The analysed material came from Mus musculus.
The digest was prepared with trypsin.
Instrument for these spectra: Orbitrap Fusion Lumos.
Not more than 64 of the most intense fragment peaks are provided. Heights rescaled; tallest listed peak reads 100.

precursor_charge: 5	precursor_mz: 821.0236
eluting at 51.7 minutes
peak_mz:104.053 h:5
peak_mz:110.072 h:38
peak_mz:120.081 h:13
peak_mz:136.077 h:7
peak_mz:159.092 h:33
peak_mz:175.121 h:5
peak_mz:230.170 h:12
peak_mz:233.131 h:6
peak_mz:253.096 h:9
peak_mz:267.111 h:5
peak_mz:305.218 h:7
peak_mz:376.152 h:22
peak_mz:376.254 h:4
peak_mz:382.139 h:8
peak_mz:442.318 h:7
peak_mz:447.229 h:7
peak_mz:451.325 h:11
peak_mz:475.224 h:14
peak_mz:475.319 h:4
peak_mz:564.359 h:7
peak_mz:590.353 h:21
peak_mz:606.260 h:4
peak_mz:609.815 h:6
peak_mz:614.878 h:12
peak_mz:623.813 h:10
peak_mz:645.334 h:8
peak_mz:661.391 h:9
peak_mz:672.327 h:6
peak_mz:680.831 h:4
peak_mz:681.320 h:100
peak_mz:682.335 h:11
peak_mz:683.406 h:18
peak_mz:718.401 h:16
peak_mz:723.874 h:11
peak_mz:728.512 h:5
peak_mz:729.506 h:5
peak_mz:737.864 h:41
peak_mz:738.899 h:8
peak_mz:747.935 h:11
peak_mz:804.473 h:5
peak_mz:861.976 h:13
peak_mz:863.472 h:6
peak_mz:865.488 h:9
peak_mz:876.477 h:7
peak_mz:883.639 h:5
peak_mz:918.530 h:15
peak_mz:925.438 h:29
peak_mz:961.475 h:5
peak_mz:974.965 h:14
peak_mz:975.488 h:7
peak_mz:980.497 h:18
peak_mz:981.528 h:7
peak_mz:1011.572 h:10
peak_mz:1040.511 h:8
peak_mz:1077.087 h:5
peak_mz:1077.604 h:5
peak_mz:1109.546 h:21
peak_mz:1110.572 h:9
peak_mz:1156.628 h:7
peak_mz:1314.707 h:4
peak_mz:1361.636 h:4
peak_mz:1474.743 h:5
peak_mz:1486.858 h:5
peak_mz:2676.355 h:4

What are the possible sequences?
[+304.2071]-AVDAGFDEHDIPYDVMWLDIEHTEDK[+304.2071]K[+304.2071], 0.99

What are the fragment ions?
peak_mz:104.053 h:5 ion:imm(M)
peak_mz:110.072 h:38 ion:imm(H)
peak_mz:120.081 h:13 ion:imm(F)
peak_mz:136.077 h:7 ion:imm(Y)
peak_mz:159.092 h:33 ion:imm(W)
peak_mz:175.121 h:5 ion:none
peak_mz:230.170 h:12 ion:none
peak_mz:233.131 h:6 ion:none
peak_mz:253.096 h:9 ion:HD internal
peak_mz:267.111 h:5 ion:EH internal
peak_mz:305.218 h:7 ion:tag ion
peak_mz:376.152 h:22 ion:PYD internal
peak_mz:376.254 h:4 ion:b1
peak_mz:382.139 h:8 ion:DEH internal
peak_mz:442.318 h:7 ion:y2++
peak_mz:447.229 h:7 ion:none
peak_mz:451.325 h:11 ion:y1
peak_mz:475.224 h:14 ion:PYDV internal
peak_mz:475.319 h:4 ion:b2
peak_mz:564.359 h:7 ion:y4++
peak_mz:590.353 h:21 ion:b3
peak_mz:606.260 h:4 ion:PYDVM internal
peak_mz:609.815 h:6 ion:none
peak_mz:614.878 h:12 ion:y5++
peak_mz:623.813 h:10 ion:b9++
peak_mz:645.334 h:8 ion:none
peak_mz:661.391 h:9 ion:b4
peak_mz:672.327 h:6 ion:b10-H2O++
peak_mz:680.831 h:4 ion:none
peak_mz:681.320 h:100 ion:b10++
peak_mz:682.335 h:11 ion:none
peak_mz:683.406 h:18 ion:y6++
peak_mz:718.401 h:16 ion:b5
peak_mz:723.874 h:11 ion:none
peak_mz:728.512 h:5 ion:none
peak_mz:729.506 h:5 ion:none
peak_mz:737.864 h:41 ion:b11++
peak_mz:738.899 h:8 ion:none
peak_mz:747.935 h:11 ion:y7++
peak_mz:804.473 h:5 ion:y8++
peak_mz:861.976 h:13 ion:y9++
peak_mz:863.472 h:6 ion:none
peak_mz:865.488 h:9 ion:b6
peak_mz:876.477 h:7 ion:y16+++
peak_mz:883.639 h:5 ion:y2
peak_mz:918.530 h:15 ion:y10++
peak_mz:925.438 h:29 ion:b14++
peak_mz:961.475 h:5 ion:none
peak_mz:974.965 h:14 ion:b15++
peak_mz:975.488 h:7 ion:none
peak_mz:980.497 h:18 ion:b7
peak_mz:981.528 h:7 ion:none
peak_mz:1011.572 h:10 ion:y11++
peak_mz:1040.511 h:8 ion:b16++
peak_mz:1077.087 h:5 ion:y12++
peak_mz:1077.604 h:5 ion:none
peak_mz:1109.546 h:21 ion:b8
peak_mz:1110.572 h:9 ion:none
peak_mz:1156.628 h:7 ion:none
peak_mz:1314.707 h:4 ion:none
peak_mz:1361.636 h:4 ion:b10
peak_mz:1474.743 h:5 ion:b11
peak_mz:1486.858 h:5 ion:none
peak_mz:2676.355 h:4 ion:none

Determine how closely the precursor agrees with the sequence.
The mass error is +3.8 ppm, as the calculated m/z is 821.0205.

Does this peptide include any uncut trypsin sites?
The sequence shows 1: after K26.

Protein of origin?
Neutral alpha-glucosidase C (Ganc, Q8BVW0), residues 364 to 390.

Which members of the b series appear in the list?
b1, b2, b3, b4, b5, b6, b7, b8, b9, b10, b11, b14, b15 and b16.